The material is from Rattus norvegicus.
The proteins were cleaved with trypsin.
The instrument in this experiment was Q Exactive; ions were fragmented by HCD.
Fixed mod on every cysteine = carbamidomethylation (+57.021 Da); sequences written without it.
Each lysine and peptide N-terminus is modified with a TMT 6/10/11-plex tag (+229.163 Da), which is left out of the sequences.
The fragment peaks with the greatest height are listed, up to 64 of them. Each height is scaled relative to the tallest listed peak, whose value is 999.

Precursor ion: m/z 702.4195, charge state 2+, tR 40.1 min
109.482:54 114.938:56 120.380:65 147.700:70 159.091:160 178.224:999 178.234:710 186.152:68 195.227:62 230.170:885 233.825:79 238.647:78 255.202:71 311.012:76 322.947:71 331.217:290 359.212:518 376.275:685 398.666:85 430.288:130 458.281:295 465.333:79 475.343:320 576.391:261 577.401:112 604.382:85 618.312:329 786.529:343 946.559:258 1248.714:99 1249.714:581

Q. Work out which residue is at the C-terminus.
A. The residue is lysine (K).

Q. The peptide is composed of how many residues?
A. The peptide has 8 residues.

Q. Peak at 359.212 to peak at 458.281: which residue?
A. That is a gap of 99.069, so it matches valine (V) (residue mass 99.068).

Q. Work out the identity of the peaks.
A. y1 = 376.275, y2 = 475.343, y3 = 576.391, y5 = 786.529, y6 = 946.559, b1 = 359.212, b2 = 458.281, b3 = 618.312, a1 = 331.217, a2 = 430.288, cleaved tag = 230.170

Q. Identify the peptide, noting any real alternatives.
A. EVCPLTVK (prob. 99%)

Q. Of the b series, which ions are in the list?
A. b1, b2 and b3.

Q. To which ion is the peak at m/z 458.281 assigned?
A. m/z 458.281: b2, the first 2 residues (EV), charge 1+.

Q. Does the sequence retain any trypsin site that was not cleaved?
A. No missed sites.